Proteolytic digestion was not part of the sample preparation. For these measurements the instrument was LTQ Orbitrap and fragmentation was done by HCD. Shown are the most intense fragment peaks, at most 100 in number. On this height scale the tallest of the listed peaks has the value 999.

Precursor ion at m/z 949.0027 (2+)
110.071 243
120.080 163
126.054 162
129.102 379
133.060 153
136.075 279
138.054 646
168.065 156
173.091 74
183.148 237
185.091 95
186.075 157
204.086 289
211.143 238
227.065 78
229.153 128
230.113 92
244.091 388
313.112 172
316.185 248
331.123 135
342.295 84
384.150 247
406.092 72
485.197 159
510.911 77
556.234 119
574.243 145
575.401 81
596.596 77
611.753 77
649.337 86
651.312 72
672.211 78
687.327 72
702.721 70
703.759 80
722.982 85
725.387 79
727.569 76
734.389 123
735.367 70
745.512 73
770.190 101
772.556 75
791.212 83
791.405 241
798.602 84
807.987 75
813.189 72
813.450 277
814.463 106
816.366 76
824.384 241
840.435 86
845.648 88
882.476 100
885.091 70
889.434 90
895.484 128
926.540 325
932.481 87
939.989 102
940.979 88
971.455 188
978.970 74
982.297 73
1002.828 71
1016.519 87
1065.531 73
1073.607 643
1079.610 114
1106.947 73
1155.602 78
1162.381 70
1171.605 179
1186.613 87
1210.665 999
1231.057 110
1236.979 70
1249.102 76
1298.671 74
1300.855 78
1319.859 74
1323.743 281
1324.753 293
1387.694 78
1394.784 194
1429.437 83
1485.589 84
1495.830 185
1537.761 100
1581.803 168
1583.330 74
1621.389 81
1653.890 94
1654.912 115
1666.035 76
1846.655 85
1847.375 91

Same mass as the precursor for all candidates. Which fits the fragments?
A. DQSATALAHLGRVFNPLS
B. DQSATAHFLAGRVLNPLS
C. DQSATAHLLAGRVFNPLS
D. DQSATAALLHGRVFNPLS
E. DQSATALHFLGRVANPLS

The answer is E. b and y ions matched in the spectrum: 14 for A, 13 for B, 14 for C, 12 for D and 19 for E.

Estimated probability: 99%
Fragment assignments: immonium H = 110.07; immonium F = 120.08; internal-AT = 173.09; internal-PL-CO = 183.15; internal-PL = 211.14; b2-NH3 = 227.07; b2 = 244.09; b3-H2O = 313.11; y3 = 316.19; b3 = 331.12; b4-H2O = 384.15; b5-H2O = 485.20; b6-H2O = 556.23; b6 = 574.24; b12^2 = 649.34; b7 = 687.33; b14-H2O^2 = 725.39; b14^2 = 734.39; b15^2 = 791.41; y8 = 813.45; b8 = 824.38; y17-H2O^2 = 882.48; y9 = 926.54; p-H2O^2 = 939.99; b9 = 971.46; y10 = 1073.61; y11 = 1210.67; y12 = 1323.74; y12 13C = 1324.75; y13 = 1394.78; y14 = 1495.83; b15 = 1581.80; y16 = 1653.89